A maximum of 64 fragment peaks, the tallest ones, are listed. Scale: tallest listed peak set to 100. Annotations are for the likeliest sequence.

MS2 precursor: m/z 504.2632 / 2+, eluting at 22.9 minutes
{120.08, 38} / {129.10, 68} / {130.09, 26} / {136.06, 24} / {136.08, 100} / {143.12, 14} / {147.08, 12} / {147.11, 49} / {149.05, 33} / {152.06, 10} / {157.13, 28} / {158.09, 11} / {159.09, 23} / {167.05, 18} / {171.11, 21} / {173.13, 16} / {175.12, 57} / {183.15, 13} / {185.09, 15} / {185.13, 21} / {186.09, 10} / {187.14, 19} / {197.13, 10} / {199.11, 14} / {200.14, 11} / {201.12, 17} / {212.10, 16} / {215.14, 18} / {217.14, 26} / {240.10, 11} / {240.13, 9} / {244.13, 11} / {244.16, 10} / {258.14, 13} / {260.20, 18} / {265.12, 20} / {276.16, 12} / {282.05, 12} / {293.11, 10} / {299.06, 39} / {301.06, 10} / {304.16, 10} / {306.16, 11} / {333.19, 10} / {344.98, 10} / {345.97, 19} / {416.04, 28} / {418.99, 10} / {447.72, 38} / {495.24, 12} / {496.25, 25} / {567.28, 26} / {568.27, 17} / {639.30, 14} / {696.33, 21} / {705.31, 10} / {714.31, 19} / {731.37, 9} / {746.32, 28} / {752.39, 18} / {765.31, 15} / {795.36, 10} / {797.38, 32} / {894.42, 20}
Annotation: y1 +R (175.12), y4 +GTY (496.25), y5 +A (567.28), y6 +E (696.33), y7 +T (797.38), y8 +P (894.42), y8++ (447.72), y1-NH3 (158.09), a2 (183.15), parent-H2O++ (495.24), Imm-Y (136.08)
Leading candidate: IPTEAGTYR 0.99
Modifications: none; Formula: C44H70N12O15; Theoretical neutral mass: 1006.5084 Da; Error: +3.5 ppm; Matched intensity: 27%; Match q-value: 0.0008; Precursor neutral mass: 1006.512 Da; Order not shown by the fragments: G6-Y8

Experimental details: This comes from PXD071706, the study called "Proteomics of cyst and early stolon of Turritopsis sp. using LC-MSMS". Experimental condition: organism: Turritopsis sp; material: early stolon; treatment: mechanical injury. Protease used: trypsin. MS2 spectra: HCD, acquired on LTQ Orbitrap.